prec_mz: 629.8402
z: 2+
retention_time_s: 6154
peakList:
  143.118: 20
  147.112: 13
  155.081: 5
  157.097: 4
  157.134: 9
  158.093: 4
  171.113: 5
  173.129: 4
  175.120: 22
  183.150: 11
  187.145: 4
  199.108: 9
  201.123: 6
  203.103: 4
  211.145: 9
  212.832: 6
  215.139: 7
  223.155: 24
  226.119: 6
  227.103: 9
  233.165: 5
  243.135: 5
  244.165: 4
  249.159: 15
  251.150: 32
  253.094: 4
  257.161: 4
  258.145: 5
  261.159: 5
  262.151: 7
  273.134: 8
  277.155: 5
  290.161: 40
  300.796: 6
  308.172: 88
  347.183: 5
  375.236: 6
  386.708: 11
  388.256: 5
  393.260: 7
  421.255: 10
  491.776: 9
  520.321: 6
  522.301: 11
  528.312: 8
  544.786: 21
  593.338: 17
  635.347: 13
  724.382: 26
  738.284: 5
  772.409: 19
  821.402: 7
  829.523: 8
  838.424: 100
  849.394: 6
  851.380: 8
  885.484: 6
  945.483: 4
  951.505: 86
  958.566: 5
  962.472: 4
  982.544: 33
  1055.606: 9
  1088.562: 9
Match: GLHLNMAFISR
Probability correct: 0.99
PTMs: none; Calculated monoisotopic mass: 1257.6652 Da; Matched intensity: 64%; Bonds covered: 9 of 10; Organism: Rattus norvegicus; Stretches of unproven order: G1-L2
Fragment assignments: {"838.424": "y7", "308.172": "b3", "951.505": "y8", "290.161": "b3-H2O", "251.150": "int. LH", "724.382": "y6", "223.155": "int. LH-CO", "175.120": "y1", "544.786": "y9 2+", "143.118": "a2", "593.338": "y5", "522.301": "y4", "421.255": "b4", "1088.562": "y9", "262.151": "y2", "393.260": "a4", "821.402": "y7-NH3", "375.236": "y3", "201.123": "int. IS", "233.165": "int. FI-CO", "261.159": "int. FI", "171.113": "b2", "173.129": "int. IS-CO", "158.093": "y1-NH3"}

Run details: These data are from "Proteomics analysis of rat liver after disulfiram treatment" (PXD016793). Sample species: Rattus norvegicus. Enzyme used for proteolysis: trypsin. Measured on Q Exactive (HCD).